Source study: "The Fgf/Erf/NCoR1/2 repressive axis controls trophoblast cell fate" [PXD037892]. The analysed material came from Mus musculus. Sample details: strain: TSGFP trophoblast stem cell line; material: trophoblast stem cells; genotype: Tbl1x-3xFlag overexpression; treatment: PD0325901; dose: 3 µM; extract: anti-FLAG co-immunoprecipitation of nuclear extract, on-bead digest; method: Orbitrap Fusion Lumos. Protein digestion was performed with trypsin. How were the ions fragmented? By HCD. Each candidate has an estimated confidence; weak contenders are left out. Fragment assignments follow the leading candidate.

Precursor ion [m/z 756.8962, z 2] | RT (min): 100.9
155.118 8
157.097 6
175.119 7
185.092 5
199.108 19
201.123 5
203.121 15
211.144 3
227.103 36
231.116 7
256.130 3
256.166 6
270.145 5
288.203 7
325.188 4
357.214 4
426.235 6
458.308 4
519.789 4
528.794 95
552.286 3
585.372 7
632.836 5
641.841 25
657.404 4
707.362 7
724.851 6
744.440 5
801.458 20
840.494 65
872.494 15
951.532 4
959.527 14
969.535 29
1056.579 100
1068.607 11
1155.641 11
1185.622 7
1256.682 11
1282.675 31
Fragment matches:
y11	1056.579
y11^2+	528.794
int(PE)	227.103
y13	1282.675
y13^2+	641.841
y8	801.458
int(PE-28)	199.108
y9	872.494
a2	203.121
y10	959.527
b2	231.116
y12	1185.622
y1	175.119
y2	288.203
y14^2+	707.362
int(PS-28)	157.097
y7	744.440
int(PS)	185.092
y13-18^2+	632.836
y11-18^2+	519.789
y4	458.308
y6	657.404
int(PSA)	256.130
Assignment: VMPEPSAGSAQGLLR [0.99]
Mass error: +0.8 ppm | Intensity explained: 70% | Bonds covered: 12 of 14 | From protein: Transcriptional repressor p66 alpha (Gatad2a, Q8CHY6) | Position in protein: 46-60 | Neutral mass: 1511.778 Da